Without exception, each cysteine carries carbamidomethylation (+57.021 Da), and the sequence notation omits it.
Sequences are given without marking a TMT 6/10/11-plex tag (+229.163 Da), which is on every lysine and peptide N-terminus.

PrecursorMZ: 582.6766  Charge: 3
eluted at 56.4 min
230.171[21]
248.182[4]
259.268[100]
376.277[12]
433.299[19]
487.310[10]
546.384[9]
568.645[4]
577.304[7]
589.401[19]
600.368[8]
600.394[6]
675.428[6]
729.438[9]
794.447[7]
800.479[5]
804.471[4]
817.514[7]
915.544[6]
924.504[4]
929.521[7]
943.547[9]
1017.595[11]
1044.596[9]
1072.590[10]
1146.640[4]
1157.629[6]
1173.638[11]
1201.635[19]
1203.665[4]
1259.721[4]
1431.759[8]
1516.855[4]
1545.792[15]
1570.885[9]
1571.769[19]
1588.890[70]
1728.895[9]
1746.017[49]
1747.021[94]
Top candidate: GTVIEAELDKGR
How sure: probable, 90%
Formula: C70[13C]8H134N18[15N]2O24 | Theoretical neutral mass: 1745.0089 Da | Error: -0.5 ppm | Matched intensity: 40% | Protein's organism: Bacillus subtilis | Measured neutral mass: 1745.008 Da | Residues whose order the peaks leave open: G1-V3, L8-D9, K10-R12
Fragment annotation:
- p isotope, 1747.021
- p, 1746.017
- whole tag, 230.171
- y3, 589.401
- y7, 1017.595
- b3, 487.310
- b5, 729.438
- y5, 817.514
- b7, 929.521
- b9, 1157.629
- b4, 600.394
- b6, 800.479
- y8, 1146.640
- y9, 1259.721
Looks chimeric with: VRDLTEEELGK [z=3] - y1 376.277, y2 433.299, y3 546.384, b3 600.368, y4 675.428, y5 804.471, b6 943.547, b7 1072.590, b8 1201.635

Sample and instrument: Species of origin: Bacillus subtilis PY79. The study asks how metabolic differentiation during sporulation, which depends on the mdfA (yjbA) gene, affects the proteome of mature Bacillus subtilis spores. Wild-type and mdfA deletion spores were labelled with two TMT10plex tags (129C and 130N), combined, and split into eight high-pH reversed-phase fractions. Sample details: strain: PY79; material: mature spores; extract: high pH reversed-phase peptide fraction; fraction: 3. The protease here was trypsin. These spectra were measured on Orbitrap Fusion.